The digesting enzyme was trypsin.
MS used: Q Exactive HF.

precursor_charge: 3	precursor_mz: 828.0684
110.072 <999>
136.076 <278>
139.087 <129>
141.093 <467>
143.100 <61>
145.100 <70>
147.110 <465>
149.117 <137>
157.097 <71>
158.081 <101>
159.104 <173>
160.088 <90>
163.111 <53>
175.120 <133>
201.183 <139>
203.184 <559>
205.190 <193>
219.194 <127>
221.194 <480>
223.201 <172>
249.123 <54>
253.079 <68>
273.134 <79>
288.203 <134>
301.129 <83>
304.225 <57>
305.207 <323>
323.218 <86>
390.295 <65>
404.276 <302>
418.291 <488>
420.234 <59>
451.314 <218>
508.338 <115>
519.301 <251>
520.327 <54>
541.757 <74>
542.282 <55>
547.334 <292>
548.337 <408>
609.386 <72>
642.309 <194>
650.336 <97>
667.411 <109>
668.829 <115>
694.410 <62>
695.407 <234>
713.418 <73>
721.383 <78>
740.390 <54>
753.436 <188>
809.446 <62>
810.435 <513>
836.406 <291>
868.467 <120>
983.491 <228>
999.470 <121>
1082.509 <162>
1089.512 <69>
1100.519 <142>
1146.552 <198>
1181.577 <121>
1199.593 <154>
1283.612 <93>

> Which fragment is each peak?
| m/z | ion |
|---|---|
| 451.314 | y1 +K(itraq8) |
| 508.338 | y2 +G |
| 609.386 | y3 +T |
| 753.436 | y5 +GS |
| 868.467 | y6 +D |
| 983.491 | y7 +D |
| 1146.552 | y8 +Y |
| 1283.612 | y9 +H |
| 642.309 | y9(2+) |
| 404.276 | b1 +(itraq8)-V |
| 519.301 | b2 +D |
| 721.383 | b4 +MA |
| 836.406 | b5 +D |
| 999.470 | b6 +Y |
| 1100.519 | b7 +T |
| 1199.593 | b8 +V |
| 668.829 | b9(2+) +H |
| 1082.509 | b7-18 |
| 1181.577 | b8-18 |
| 110.072 | imm H |
| 136.076 | imm Y |

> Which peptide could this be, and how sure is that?
(itraq8)-VDMADYTVHYDDGSTGK(itraq8)
P(correct): 99%
Also possible: none found

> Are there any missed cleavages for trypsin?
The peptide contains none.